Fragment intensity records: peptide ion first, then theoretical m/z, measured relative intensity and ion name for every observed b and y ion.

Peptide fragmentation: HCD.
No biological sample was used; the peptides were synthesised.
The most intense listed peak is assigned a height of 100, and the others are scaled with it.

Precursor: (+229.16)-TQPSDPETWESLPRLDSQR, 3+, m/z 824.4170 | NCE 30
[175.119,9] y1
[331.218,7] b1
[390.210,30] y3
[436.241,2] y7²⁺
[459.276,16] b2
[505.237,1] y4
[536.299,12] y9²⁺
[618.321,1] y5
[744.384,9] y12²⁺
[758.388,67] b5
[855.441,4] b6
[857.431,100] y14²⁺
[871.474,2] y7
[927.465,1] b14²⁺
[958.461,1] y16²⁺
[984.484,7] b7
[1006.987,15] y17²⁺
[1041.521,25] b16²⁺
[1071.016,3] y18²⁺
[1085.531,7] b8
[1149.066,5] b18²⁺
[1271.611,1] b9
[1400.653,2] b10
[1487.685,1] b11

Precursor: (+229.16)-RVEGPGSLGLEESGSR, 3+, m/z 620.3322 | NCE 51
[175.119,95] y1
[193.639,59] b1²⁺
[243.174,4] b2²⁺
[262.151,14] y2
[307.695,54] b3²⁺
[319.172,23] y3
[336.206,32] b4²⁺
[384.732,27] b5²⁺
[386.271,45] b1
[406.204,100] y4
[413.243,38] b6²⁺
[456.759,44] b7²⁺
[485.340,8] b2
[513.301,17] b8²⁺
[535.247,53] y5
[541.811,45] b9²⁺
[598.353,29] b10²⁺
[614.382,41] b3
[662.875,3] b11²⁺
[664.290,41] y6
[671.404,20] b4
[727.396,9] b12²⁺
[737.363,2] y15²⁺
[768.457,9] b5
[777.374,14] y7
[825.478,19] b6
[834.395,43] y8
[912.510,20] b7
[947.479,6] y9
[1025.594,4] b8
[1034.511,2] y10
[1082.616,15] b9
[1091.533,5] y11

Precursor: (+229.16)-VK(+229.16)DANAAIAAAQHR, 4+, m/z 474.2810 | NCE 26
[175.119,3] y1
[256.140,3] y4²⁺
[291.659,6] y5²⁺
[312.178,3] y2
[327.178,13] y6²⁺
[383.720,5] y7²⁺
[401.265,3] b3²⁺
[436.784,3] b4²⁺
[440.236,7] y3
[493.805,26] b5²⁺
[511.274,16] y4
[529.324,41] b6²⁺
[564.843,100] b7²⁺
[582.311,25] y5
[621.385,29] b8²⁺
[653.348,31] y6
[656.903,12] b9²⁺
[692.422,3] b10²⁺
[766.432,7] y7

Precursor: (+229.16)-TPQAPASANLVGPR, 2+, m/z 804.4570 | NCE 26
[175.119,2] y1
[329.193,5] y3
[331.218,99] b1
[428.262,2] y4
[491.277,1] y10²⁺
[526.796,1] y11²⁺
[541.346,1] y5
[556.329,9] b3
[590.825,7] y12²⁺
[627.366,24] b4
[639.352,29] y13²⁺
[655.389,1] y6
[726.426,2] y7
[813.458,2] y8
[882.488,2] b7
[884.495,2] y9
[953.525,2] b8
[981.548,38] y10
[1052.585,13] y11
[1067.568,3] b9
[1180.652,6] b10
[1277.696,100] y13
[1279.721,9] b11

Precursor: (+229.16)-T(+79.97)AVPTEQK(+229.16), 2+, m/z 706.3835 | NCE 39
[376.276,23] y1
[411.184,17] b1
[416.242,13] y5²⁺
[482.221,10] b2
[504.334,21] y2
[581.290,20] b3
[633.377,13] y3
[734.425,8] y4
[831.477,100] y5
[930.546,11] y6
[1001.583,12] y7

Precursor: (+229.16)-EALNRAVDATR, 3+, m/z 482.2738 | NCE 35
[175.119,48] y1
[276.167,3] y2
[347.204,81] y3
[359.213,14] b1
[394.722,3] y7²⁺
[407.243,19] b5²⁺
[430.250,38] b2
[442.761,6] b6²⁺
[451.744,1] y8²⁺
[462.231,31] y4
[492.295,7] b7²⁺
[508.286,3] y9²⁺
[543.334,28] b3
[543.804,15] y10²⁺
[549.809,100] b8²⁺
[561.299,20] y5
[585.327,17] b9²⁺
[632.336,28] y6
[635.851,16] b10²⁺
[657.377,8] b4

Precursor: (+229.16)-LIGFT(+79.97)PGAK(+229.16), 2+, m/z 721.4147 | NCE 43
[301.197,2] y4²⁺
[343.254,100] b1
[376.276,37] y1
[447.313,12] y2
[456.338,31] b2
[504.334,14] y3
[513.360,30] b3
[601.387,78] y4
[660.428,12] b4

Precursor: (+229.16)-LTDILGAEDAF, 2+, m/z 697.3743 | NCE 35
[166.086,31] y1
[237.123,12] y2
[343.254,9] b1
[444.302,5] b2
[559.329,74] b3
[672.413,100] b4
[785.497,52] b5
[842.518,55] b6
[913.556,18] b7
[1042.598,4] b8
[1157.625,8] b9

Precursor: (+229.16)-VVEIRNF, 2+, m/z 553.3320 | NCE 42
[166.086,6] y1
[280.129,7] y2
[329.239,39] b1
[413.771,23] b5²⁺
[428.307,40] b2
[436.230,4] y3
[470.793,4] b6²⁺
[549.314,43] y4
[557.350,100] b3
[670.434,18] b4
[678.357,5] y5
[777.425,14] y6

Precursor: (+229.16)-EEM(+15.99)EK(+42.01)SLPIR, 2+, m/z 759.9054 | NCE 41
[175.119,100] y1
[288.203,3] y2
[359.213,55] b1
[385.256,41] y3
[488.255,33] b2
[498.340,15] y4
[585.372,9] y5
[635.291,2] b3
[755.477,17] y6
[764.333,3] b4
[884.520,10] y7
[934.439,2] b5
[1021.471,3] b6

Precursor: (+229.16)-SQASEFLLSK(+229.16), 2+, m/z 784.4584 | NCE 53
[317.202,100] b1
[376.276,17] y1
[445.261,76] b2
[463.308,16] y2
[516.298,42] b3
[576.392,3] y3
[603.330,37] b4
[732.373,33] b5
[879.441,7] b6

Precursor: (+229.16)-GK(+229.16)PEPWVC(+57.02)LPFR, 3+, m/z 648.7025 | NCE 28
[175.119,13] y1
[287.192,3] b1
[322.728,24] b2²⁺
[419.240,6] y3
[435.776,100] b4²⁺
[484.302,6] b5²⁺
[532.324,2] y4
[537.781,6] y8²⁺
[577.342,18] b6²⁺
[626.876,16] b7²⁺
[644.450,4] b2
[650.829,2] y10²⁺
[692.355,10] y5
[706.892,20] b8²⁺
[763.434,19] b9²⁺
[791.423,6] y6
[829.458,2] y11²⁺
[870.545,3] b4
[885.494,6] b11²⁺
[1074.555,19] y8
[1300.651,6] y10

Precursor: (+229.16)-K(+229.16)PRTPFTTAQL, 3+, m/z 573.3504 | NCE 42
[132.102,70] y1
[260.160,11] y2
[294.218,17] b1²⁺
[331.198,1] y3
[420.795,16] b3²⁺
[471.318,10] b4²⁺
[519.845,4] b5²⁺
[587.428,33] b1
[593.379,30] b6²⁺
[643.903,63] b7²⁺
[694.427,100] b8²⁺
[729.945,34] b9²⁺
[793.975,9] b10²⁺
[1286.798,1] b7
[1387.846,2] b8
[1458.883,1] b9